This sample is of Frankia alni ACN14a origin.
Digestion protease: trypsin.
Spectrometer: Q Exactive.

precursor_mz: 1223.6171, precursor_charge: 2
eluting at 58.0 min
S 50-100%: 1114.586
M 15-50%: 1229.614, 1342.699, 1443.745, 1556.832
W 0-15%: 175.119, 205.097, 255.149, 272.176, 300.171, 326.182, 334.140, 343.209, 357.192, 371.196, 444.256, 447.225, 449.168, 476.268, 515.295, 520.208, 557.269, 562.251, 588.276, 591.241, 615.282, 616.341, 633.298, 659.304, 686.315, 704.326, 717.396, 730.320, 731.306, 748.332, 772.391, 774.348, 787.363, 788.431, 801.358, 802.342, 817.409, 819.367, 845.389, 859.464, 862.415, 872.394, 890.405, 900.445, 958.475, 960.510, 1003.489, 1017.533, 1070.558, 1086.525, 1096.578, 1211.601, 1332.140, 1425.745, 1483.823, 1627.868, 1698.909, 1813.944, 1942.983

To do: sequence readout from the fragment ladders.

The 2+ precursor ion, m/z 1223.6171, has neutral mass 2445.220 Da.

y ions: C-terminus first, starting mass water plus a proton (19.018):
y1 175.119: +156.101 = R
y3 343.209: +168.090 = tentatively A + P, order unknown
y4 444.256: +101.047 = T
y5 515.295: +71.039 = A
y6 616.341: +101.046 = T
y7 717.396: +101.055 = T
y8 788.431: +71.035 = A
y9 859.464: +71.033 = A
y10 960.510: +101.046 = T
y11 1017.533: +57.023 = G
y12 1114.586: +97.053 = P
y13 1229.614: +115.028 = D
y14 1342.699: +113.085 = L/I
y15 1443.745: +101.046 = T
y16 1556.832: +113.087 = L/I
y17 1627.868: +71.036 = A
y18 1698.909: +71.041 = A
y19 1813.944: +115.035 = D
y20 1942.983: +129.039 = E
From the last y ion to the whole peptide (MH+): 503.24 = a gap of unknown composition

For the b series, read from the N-terminus and start from a proton (1.007):
b2 300.171: +299.164 = tentatively L/I + W, order unknown
b3 357.192: +57.021 = G
b5 633.298: +276.106 = tentatively E + F, order unknown
b6 748.332: +115.034 = D
b7 819.367: +71.035 = A
b8 890.405: +71.038 = A
b9 1003.489: +113.084 = L/I

Across the two ladders, b 357.192 to the complement of y 1942.983: 147.06 = F

These steps get as far as [299.164]GFEDAALTLDPGTAATTAT[168.090]R, leaving the gaps open. Any L could be I.

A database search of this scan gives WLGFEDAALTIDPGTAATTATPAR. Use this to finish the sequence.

WL accounts for the 299.164 gap (calc. 299.163).
PA accounts for the 168.090 gap (calc. 168.090).
The whole peptide comes to 2445.218 Da, against 2445.220 measured.

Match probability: 99%
Interpreted peaks:
- y1, 175.119
- internal GF, 205.097
- a2, 272.176
- b2, 300.171
- y3-NH3, 326.182
- internal GFE, 334.140
- y3, 343.209
- b3, 357.192
- internal DAAL, 371.196
- y4, 444.256
- internal LGFE, 447.225
- internal GFED, 449.168
- y5, 515.295
- y6, 616.341
- b5, 633.298
- y7, 717.396
- b6-H2O, 730.320
- b6, 748.332
- y8, 788.431
- b7-H2O, 801.358
- b7, 819.367
- y9, 859.464
- a8, 862.415
- b8-H2O, 872.394
- b8, 890.405
- y10, 960.510
- b9, 1003.489
- y11, 1017.533
- b10-H2O, 1086.525
- y12-H2O, 1096.578
- y12, 1114.586
- y13-H2O, 1211.601
- y13, 1229.614
- y14, 1342.699
- y15-H2O, 1425.745
- y15, 1443.745
- y16, 1556.832
- y17, 1627.868
- y18, 1698.909
- y19, 1813.944
- y20, 1942.983